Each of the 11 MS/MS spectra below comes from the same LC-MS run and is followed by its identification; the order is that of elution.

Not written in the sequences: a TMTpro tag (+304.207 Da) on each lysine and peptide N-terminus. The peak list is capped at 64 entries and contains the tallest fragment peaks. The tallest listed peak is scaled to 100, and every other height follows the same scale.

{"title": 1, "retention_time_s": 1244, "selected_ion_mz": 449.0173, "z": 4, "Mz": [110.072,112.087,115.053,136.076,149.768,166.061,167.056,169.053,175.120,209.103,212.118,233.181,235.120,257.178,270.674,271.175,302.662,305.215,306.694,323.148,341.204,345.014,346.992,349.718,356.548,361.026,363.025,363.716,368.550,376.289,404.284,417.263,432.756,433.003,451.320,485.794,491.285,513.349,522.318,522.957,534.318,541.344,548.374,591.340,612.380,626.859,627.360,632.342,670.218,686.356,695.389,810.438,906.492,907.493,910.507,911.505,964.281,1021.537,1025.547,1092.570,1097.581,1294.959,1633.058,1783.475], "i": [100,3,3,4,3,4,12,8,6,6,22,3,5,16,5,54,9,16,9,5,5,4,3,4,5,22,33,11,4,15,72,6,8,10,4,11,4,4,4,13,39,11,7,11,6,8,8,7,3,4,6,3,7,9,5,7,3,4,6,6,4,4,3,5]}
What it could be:
#1 VHANPHERPK (prob. 99%)
Precursor mass error: +2.7 ppm | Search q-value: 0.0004 | Protein's organism: Mus musculus
Assignments: {"110.07": "imm. H", "112.09": "imm. R-NH3", "209.10": "internal-HA", "235.12": "internal-PH", "271.18": "b2++", "305.22": "intact tag", "306.69": "b3++", "323.15": "internal-HAN", "356.55": "y6+++", "363.72": "b4++", "376.29": "a1", "404.28": "b1", "417.26": "y4++", "451.32": "y1", "485.79": "y5++", "513.35": "a2", "534.32": "y6++", "541.34": "b2", "548.37": "y2", "591.34": "y7++", "612.38": "b3", "626.86": "y8++", "627.36": "y8++ isotope", "695.39": "y9++"}

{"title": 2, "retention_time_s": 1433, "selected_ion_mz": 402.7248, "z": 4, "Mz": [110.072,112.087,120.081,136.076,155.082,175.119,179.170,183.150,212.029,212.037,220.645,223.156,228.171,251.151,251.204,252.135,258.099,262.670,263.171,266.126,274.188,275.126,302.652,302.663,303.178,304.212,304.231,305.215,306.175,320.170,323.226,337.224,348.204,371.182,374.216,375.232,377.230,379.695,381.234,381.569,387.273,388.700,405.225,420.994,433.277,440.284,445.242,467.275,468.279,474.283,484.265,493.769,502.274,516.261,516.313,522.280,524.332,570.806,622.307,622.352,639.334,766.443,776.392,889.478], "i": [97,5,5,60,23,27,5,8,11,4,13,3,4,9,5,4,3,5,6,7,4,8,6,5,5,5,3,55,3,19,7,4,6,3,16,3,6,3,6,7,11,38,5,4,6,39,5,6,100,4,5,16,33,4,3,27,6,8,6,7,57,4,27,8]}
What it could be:
#1 YPGPLHHQAQR (prob. 99%)
Precursor mass error: +3.0 ppm | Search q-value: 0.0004 | Protein's organism: Mus musculus
Assignments: {"110.07": "imm. H", "112.09": "imm. R-NH3", "136.08": "imm. Y", "155.08": "internal-PG", "175.12": "y1", "223.16": "internal-LH-CO", "251.15": "internal-LH", "252.14": "internal-PGP", "266.13": "internal-HQ", "275.13": "internal-HH", "303.18": "y2", "305.22": "intact tag", "320.17": "y5++", "348.20": "internal-PLH", "374.22": "y3", "388.70": "y6++", "405.23": "internal-GPLH", "440.28": "a1", "445.24": "y7++", "468.28": "b1", "484.27": "y4-H2O", "493.77": "y8++", "502.27": "y4", "522.28": "y9++", "570.81": "y10++", "622.31": "y5-NH3", "622.35": "b3", "639.33": "y5", "776.39": "y6", "889.48": "y7"}

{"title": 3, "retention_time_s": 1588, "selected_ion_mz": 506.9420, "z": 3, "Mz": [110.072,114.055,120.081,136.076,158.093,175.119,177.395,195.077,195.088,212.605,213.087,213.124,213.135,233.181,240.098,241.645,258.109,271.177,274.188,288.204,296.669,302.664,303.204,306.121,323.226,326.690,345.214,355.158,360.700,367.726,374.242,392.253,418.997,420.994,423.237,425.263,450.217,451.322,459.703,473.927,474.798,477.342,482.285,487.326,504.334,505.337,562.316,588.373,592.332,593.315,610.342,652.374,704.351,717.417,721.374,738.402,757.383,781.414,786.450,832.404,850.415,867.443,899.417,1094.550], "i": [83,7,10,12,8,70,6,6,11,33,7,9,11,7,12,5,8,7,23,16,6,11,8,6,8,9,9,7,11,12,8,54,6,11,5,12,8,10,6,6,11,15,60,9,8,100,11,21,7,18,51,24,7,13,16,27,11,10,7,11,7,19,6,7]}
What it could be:
#1 SLM[Oxidation]EQQGHLR (prob. 99%)
Precursor mass error: +6.4 ppm | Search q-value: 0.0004 | Protein's organism: Mus musculus
Assignments: {"110.07": "imm. H", "158.09": "y1-NH3", "175.12": "y1", "195.09": "internal-GH", "213.14": "y3++", "240.10": "internal-EQ-H2O", "241.65": "y4++", "258.11": "internal-EQ", "271.18": "y2-NH3", "288.20": "y2", "425.26": "y3", "477.34": "a2", "482.29": "y4", "487.33": "b2-H2O", "505.34": "b2", "588.37": "b3-CH4SO", "593.32": "y5-NH3", "610.34": "y5", "652.37": "b3", "717.42": "b4-CH4SO", "721.37": "y6-NH3", "738.40": "y6", "781.41": "b4", "850.42": "y7-NH3", "867.44": "y7", "1094.55": "b7"}

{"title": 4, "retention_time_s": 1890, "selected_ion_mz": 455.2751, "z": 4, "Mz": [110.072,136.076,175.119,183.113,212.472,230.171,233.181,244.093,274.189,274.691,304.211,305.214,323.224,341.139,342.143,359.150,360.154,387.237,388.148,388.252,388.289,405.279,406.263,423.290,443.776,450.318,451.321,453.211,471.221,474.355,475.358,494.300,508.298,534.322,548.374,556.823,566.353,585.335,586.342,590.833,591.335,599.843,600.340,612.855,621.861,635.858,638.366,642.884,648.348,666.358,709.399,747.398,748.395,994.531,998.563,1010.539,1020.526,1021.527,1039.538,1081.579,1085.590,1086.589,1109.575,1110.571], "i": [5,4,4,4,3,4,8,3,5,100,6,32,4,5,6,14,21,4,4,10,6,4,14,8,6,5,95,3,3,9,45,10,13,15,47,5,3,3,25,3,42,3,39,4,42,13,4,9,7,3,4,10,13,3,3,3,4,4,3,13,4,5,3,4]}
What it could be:
#1 TQPVREPSAPK (prob. 99%)
Precursor mass error: +3.1 ppm | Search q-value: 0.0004 | Protein's organism: Mus musculus
Assignments: {"274.69": "y2++", "305.21": "intact tag", "406.26": "b1", "443.78": "b5++", "451.32": "y1", "508.30": "b6++", "534.32": "b2", "548.37": "y2", "556.82": "b7++", "591.34": "b8-H2O++", "600.34": "b8++", "635.86": "b9++", "642.88": "y9++", "666.36": "internal-PVREPS", "998.56": "b6-NH3"}

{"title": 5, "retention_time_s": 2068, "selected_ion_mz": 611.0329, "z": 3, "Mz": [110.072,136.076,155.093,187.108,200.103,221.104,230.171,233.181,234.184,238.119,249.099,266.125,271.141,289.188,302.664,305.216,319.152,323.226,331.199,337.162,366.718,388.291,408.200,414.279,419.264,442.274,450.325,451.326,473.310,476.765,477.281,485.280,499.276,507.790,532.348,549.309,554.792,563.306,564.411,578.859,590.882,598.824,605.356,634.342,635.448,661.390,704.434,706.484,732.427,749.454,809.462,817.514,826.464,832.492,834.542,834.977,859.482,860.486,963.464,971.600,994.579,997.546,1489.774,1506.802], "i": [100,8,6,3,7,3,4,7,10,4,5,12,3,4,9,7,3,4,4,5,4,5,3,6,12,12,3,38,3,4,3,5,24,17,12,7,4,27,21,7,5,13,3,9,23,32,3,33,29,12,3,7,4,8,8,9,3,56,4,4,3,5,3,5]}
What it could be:
#1 NLEAQHQAAIK (prob. 99%)
Precursor mass error: +8.7 ppm | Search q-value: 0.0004 | Protein's organism: Mus musculus
Assignments: {"110.07": "imm. H", "200.10": "internal-AQ", "266.13": "internal-QH", "271.14": "internal-QAA", "305.22": "intact tag", "337.16": "internal-AQH", "408.20": "internal-HQAA", "419.26": "b1", "451.33": "y1", "499.28": "b6++", "532.35": "b2", "554.79": "b7-NH3++", "563.31": "b7++", "564.41": "y2", "598.82": "b8++", "605.36": "precursor-NH3+++", "634.34": "b9++", "635.45": "y3", "661.39": "b3", "704.43": "a4", "706.48": "y4", "732.43": "b4", "817.51": "y5-NH3", "832.49": "a5", "834.54": "y5", "860.49": "b5", "971.60": "y6", "997.55": "b6"}

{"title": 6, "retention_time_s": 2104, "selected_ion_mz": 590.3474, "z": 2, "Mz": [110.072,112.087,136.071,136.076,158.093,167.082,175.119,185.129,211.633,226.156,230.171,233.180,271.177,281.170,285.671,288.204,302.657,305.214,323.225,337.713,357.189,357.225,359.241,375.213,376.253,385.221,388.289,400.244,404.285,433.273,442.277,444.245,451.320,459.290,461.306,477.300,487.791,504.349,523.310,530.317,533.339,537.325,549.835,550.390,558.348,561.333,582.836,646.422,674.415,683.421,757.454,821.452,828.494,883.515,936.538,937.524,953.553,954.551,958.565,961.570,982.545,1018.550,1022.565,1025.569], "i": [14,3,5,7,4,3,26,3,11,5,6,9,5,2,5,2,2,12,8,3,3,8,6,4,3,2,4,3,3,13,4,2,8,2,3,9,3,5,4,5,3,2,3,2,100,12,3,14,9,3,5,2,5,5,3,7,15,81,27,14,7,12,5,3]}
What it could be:
#1 QQIM[Oxidation]ALR (prob. 99%)
Precursor mass error: +3.1 ppm | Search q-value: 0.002 | Protein's organism: Mus musculus
Assignments: {"112.09": "imm. R-NH3", "158.09": "y1-NH3", "175.12": "y1", "271.18": "y2-NH3", "288.20": "y2", "305.21": "intact tag", "359.24": "y3", "433.27": "b1", "442.28": "y4-CH4SO", "533.34": "a2", "558.35": "precursor-CH4SO++", "561.33": "b2", "646.42": "a3", "674.42": "b3", "683.42": "y6-CH4SO", "757.45": "b4-CH4SO", "821.45": "b4", "828.49": "b5-CH4SO"}

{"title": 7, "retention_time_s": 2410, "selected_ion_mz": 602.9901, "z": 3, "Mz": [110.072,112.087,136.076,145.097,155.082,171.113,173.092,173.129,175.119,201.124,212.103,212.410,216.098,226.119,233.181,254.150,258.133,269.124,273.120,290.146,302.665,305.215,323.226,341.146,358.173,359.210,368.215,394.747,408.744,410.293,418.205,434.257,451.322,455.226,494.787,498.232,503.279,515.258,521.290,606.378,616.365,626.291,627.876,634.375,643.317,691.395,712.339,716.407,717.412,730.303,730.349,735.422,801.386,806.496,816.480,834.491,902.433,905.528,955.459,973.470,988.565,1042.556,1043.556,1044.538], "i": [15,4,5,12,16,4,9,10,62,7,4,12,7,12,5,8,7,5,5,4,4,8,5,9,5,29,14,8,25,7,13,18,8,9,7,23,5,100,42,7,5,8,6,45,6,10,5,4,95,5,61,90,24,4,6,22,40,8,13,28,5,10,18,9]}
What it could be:
#1 ESLTVATASQPGADR (prob. 99%)
Precursor mass error: +2.3 ppm | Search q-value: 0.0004 | Protein's organism: Mus musculus
Assignments: {"112.09": "imm. R-NH3", "145.10": "internal-AT-CO", "155.08": "internal-PG", "171.11": "internal-VA", "173.09": "internal-AT", "173.13": "internal-SL-CO", "175.12": "y1", "201.12": "internal-SL", "216.10": "internal-SQ", "226.12": "internal-QP", "258.13": "y5++", "273.12": "y2-NH3", "290.15": "y2", "305.22": "intact tag", "341.15": "internal-PGAD", "418.21": "y4", "434.26": "b1", "498.23": "y5-NH3", "503.28": "b2-H2O", "515.26": "y5", "521.29": "b2", "606.38": "a3", "616.37": "b3-H2O", "626.29": "y6-NH3", "634.38": "b3", "643.32": "y6", "712.34": "y7-H2O", "717.41": "b4-H2O", "730.35": "y7", "735.42": "b4", "801.39": "y8", "806.50": "a5", "816.48": "b5-H2O", "834.49": "b5", "902.43": "y9", "905.53": "b6", "955.46": "y10-H2O", "973.47": "y10", "988.57": "b7-H2O"}

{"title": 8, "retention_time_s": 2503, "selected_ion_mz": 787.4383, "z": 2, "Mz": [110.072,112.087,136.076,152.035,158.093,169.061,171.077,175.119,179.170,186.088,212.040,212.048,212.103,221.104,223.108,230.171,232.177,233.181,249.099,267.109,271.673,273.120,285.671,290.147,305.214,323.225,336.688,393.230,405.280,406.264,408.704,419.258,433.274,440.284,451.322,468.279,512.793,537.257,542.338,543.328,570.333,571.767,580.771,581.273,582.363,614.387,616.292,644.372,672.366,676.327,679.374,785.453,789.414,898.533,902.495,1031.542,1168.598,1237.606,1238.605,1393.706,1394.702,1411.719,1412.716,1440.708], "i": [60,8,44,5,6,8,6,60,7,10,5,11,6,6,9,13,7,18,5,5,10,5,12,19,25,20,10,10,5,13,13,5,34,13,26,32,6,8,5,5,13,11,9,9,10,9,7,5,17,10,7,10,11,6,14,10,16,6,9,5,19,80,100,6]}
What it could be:
#1 THEILGSLEDR (prob. 90%)
Precursor mass error: +12.0 ppm | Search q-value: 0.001 | Protein's organism: Mus musculus
Assignments: {"110.07": "imm. H", "112.09": "imm. R-NH3", "158.09": "y1-NH3", "175.12": "y1", "273.12": "y2-NH3", "290.15": "y2", "305.21": "intact tag", "406.26": "b1", "512.79": "b7-H2O++", "543.33": "b2", "644.37": "a3", "672.37": "b3", "676.33": "y6", "785.45": "b4", "789.41": "y7", "898.53": "b5", "902.50": "y8", "1031.54": "y9", "1168.60": "y10"}

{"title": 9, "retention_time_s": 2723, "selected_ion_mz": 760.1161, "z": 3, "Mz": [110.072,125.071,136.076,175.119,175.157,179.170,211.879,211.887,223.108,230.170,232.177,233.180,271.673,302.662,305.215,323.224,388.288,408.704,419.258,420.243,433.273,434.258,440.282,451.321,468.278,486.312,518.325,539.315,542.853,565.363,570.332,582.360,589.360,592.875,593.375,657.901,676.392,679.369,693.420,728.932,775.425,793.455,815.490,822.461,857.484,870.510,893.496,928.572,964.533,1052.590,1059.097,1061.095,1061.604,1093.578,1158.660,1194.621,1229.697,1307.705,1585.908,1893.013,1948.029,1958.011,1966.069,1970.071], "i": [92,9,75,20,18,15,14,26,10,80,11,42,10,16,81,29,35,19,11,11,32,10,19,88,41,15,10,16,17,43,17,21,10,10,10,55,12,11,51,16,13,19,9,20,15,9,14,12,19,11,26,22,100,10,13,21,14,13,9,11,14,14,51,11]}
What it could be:
#1 YAKLTEAAEQNK (prob. 99%)
Precursor mass error: +5.0 ppm | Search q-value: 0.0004 | Protein's organism: Mus musculus
Assignments: {"136.08": "imm. Y", "305.22": "intact tag", "440.28": "a1", "451.32": "y1", "468.28": "b1", "486.31": "b3++", "539.32": "b2", "542.85": "b4++", "565.36": "y2", "593.38": "b5++", "657.90": "b6++", "676.39": "y3-NH3", "693.42": "y3", "728.93": "b8++", "793.46": "b9++", "822.46": "y4", "857.48": "b10++", "870.51": "y10++", "893.50": "y5", "964.53": "y6", "1093.58": "y7", "1194.62": "y8", "1307.71": "y9", "1585.91": "b9"}

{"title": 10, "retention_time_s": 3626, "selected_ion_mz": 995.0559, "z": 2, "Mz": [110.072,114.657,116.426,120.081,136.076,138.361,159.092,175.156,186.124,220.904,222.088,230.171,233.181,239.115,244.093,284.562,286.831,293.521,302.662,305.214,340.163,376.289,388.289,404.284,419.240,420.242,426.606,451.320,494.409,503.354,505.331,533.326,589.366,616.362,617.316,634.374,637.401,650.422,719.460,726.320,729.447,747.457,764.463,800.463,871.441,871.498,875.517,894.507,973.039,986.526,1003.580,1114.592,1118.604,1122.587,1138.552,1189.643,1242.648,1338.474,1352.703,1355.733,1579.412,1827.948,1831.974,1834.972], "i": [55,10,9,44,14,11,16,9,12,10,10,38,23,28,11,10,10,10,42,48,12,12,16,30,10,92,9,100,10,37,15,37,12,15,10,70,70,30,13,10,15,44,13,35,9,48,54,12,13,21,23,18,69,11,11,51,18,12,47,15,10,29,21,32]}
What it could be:
#1 DITLQQDAYWK (prob. 99%)
Precursor mass error: +5.4 ppm | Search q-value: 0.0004 | Protein's organism: Mus musculus
Assignments: {"136.08": "imm. Y", "159.09": "imm. W", "244.09": "internal-QD", "305.21": "intact tag", "420.24": "b1", "451.32": "y1", "505.33": "a2", "533.33": "b2", "616.36": "b3-H2O", "634.37": "b3", "637.40": "y2", "719.46": "a4", "729.45": "b4-H2O", "747.46": "b4", "800.46": "y3", "871.50": "y4", "875.52": "b5", "986.53": "y5", "1003.58": "b6", "1114.59": "y6", "1118.60": "b7", "1189.64": "b8", "1242.65": "y7", "1352.70": "b9", "1355.73": "y8"}

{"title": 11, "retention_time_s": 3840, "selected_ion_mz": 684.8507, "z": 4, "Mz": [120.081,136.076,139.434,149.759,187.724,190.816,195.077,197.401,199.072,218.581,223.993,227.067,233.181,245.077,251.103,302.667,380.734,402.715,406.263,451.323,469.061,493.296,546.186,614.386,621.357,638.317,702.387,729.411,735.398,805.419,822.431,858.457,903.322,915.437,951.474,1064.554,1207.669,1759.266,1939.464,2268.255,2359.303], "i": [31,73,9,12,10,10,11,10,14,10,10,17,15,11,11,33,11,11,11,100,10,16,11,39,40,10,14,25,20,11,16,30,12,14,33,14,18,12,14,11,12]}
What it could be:
#1 TSQNSELNNMQDLVEDYK (prob. 99%)
Precursor mass error: +6.1 ppm | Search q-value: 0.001 | Protein's organism: Homo sapiens
Assignments: {"136.08": "imm. Y", "227.07": "internal-ED-H2O", "245.08": "internal-ED", "406.26": "b1", "451.32": "y1", "493.30": "b2", "614.39": "y2", "621.36": "b3", "729.41": "y3", "735.40": "b4", "822.43": "b5", "858.46": "y4", "951.47": "b6", "1064.55": "b7"}

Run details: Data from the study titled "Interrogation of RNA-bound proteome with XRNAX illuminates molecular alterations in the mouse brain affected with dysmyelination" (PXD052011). Sample origin: Mus musculus. Recorded for this sample: material: whole brain. Digestion: trypsin. Peptides were fragmented with HCD and the spectra were recorded on Q Exactive HF-X.